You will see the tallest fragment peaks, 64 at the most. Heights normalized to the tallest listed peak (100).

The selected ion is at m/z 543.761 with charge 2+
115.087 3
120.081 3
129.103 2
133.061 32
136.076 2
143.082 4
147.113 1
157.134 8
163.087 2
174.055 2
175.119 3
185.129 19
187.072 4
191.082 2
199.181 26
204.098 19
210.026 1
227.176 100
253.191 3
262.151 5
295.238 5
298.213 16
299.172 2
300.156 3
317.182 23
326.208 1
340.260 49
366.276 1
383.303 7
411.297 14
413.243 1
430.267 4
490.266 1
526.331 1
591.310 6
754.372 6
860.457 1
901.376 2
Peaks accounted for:
m/z 754.372: y6
m/z 591.310: y5
m/z 262.151: y2
m/z 143.082: b2
m/z 175.119: y1
m/z 115.087: a2
m/z 136.076: Y immonium
m/z 490.266: y4
Top candidate: AAW[+3.9949]YTIDSR
Estimated confidence: 40%
Measured neutral mass: 1085.507 Da

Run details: Organism: Homo sapiens. SDS lysis, bead homogenisation, SP3 clean-up, trypsin/LysC digestion, StageTips; pooled peptide reference; nanoLC C18 200-min gradient; Q Exactive HF-X Top20 DDA (reference) or Orbitrap Fusion (individual samples); label-free. Conditions of this sample: run type: pooled QC; method: Q Exactive HF-X, label-free data-dependent acquisition, unfractionated. Digestion: trypsin. Fragmentation was done with HCD.